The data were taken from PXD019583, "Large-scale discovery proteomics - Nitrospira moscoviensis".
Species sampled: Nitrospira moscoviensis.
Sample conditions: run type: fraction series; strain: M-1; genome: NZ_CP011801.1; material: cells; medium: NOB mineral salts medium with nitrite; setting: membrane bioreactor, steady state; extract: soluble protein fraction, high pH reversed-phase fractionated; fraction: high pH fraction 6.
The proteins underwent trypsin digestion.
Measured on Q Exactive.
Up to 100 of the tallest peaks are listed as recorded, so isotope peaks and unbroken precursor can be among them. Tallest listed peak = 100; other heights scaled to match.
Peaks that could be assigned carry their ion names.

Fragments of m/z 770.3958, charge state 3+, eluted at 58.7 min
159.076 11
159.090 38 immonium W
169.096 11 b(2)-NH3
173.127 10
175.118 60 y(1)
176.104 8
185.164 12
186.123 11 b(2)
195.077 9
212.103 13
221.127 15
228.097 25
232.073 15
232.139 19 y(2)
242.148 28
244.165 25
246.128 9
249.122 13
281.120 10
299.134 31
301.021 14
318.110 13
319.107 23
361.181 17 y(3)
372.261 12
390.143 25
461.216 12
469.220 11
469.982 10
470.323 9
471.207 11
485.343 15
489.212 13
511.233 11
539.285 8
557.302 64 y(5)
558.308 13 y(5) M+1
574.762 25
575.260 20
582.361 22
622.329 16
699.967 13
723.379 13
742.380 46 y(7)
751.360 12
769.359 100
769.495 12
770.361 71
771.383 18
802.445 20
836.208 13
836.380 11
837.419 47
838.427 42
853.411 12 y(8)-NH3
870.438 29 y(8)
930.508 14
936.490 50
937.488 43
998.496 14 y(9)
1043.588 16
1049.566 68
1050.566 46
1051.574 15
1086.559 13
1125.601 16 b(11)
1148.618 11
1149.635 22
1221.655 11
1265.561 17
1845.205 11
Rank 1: KGHAITVVFDGWQQGQPVEGR
ID confidence: strong
Chemical formula: C103H157N31O30; Monoisotopic mass: 2308.1713 Da; Precursor error: -2.5 ppm; Intensity explained: 22%; Backbone bonds with an ion: 9 of 20; Residues the ladder does not order: K1-G2, H3-G11, G15-Q16, P17-V18
Likely interfering peptide: TGC[+57.0215]AVLVNTSFNVR (2+), giving b(2) (159.08); b(3) (319.11); b(4) (390.14); b(5) (489.21); y(5) (622.33); y(6) (723.38); y(7) (837.42); y(8) (936.49); y(9) (1049.57)